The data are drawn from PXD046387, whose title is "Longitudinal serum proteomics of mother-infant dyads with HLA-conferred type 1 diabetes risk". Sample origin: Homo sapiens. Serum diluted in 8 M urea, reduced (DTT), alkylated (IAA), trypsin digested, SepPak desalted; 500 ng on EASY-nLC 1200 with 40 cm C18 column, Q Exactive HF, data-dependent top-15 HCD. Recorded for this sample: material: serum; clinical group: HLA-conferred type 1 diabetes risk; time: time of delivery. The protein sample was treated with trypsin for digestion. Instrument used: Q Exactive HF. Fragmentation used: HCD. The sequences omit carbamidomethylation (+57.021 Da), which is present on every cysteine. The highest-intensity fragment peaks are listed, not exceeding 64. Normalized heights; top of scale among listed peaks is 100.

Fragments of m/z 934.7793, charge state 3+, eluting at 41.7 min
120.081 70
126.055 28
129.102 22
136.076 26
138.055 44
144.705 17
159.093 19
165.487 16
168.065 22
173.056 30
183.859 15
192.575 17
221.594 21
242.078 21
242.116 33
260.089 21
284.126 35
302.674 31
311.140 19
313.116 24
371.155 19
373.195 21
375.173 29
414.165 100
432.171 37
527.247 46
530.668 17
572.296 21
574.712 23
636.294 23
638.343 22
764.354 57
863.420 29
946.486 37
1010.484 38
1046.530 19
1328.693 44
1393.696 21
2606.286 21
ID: [+43.0058]-ESATITCLVTGFSPADVFVQWM[+15.9949]QR 0.35; [+43.0058]-ESATITCLVTGFSPADVFVQW[+15.9949]MQR 0.05
These differ only in where the modification sits.
Marked peaks (top candidate):
ion	m/z
y4+	636.294
y5+	764.354
y6+	863.420
y7+	1010.484
b1+	173.056
b2+	260.089
b4+	432.171
y4-CH4SO+	572.296
y7-CH4SO+	946.486
b2-H2O+	242.078
b3-H2O+	313.116
b4-H2O+	414.165
b5-H2O+	527.247
int. PAD	284.126
int. SPAD	371.155
int. ITC	375.173
imm. F	120.081
imm. W	159.093